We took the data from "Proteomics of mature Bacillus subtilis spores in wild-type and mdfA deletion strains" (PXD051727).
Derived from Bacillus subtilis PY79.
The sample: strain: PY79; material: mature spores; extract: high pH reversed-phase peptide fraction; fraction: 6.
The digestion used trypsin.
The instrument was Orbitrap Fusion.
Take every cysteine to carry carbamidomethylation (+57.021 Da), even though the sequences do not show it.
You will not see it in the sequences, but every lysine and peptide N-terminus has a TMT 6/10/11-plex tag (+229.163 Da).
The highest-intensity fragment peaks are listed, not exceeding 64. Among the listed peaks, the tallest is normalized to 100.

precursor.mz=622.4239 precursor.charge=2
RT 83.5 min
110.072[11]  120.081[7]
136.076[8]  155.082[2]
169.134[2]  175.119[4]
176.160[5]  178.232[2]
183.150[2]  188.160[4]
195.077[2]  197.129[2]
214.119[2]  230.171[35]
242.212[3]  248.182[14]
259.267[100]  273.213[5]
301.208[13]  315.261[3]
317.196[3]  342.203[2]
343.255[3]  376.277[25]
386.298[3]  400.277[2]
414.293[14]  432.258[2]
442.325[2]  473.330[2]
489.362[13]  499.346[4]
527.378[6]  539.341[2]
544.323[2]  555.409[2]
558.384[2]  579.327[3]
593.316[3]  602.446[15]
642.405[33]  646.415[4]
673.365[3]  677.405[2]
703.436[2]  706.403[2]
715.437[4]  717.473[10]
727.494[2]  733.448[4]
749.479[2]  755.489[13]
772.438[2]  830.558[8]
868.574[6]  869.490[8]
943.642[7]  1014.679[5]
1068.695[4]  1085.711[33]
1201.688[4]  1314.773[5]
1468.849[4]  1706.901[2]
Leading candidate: ALIN[Deamidated]ILK
Probability correct: 85%
Other contenders: ALLN[Deamidated]IIK (10%)
The I/L forms fit the peaks equally well.
PTMs: deamidation on N4; Matched intensity: 42%; Bonds covered: 6 of 6; Observed mass: 1242.833 Da; Order taken from the database: none
Annotation (first sequence): whole tag = 230.171, a1 = 273.213, b1 = 301.208, internal-LIN[Deamidated] = 342.203, y1 = 376.277, a2 = 386.298, b2 = 414.293, y2 = 489.362, b3 = 527.378, y3 = 602.446, b4 = 642.405, y4 = 717.473, a5 = 727.494, b5 = 755.489, y5 = 830.558, b6 = 868.574, y6 = 943.642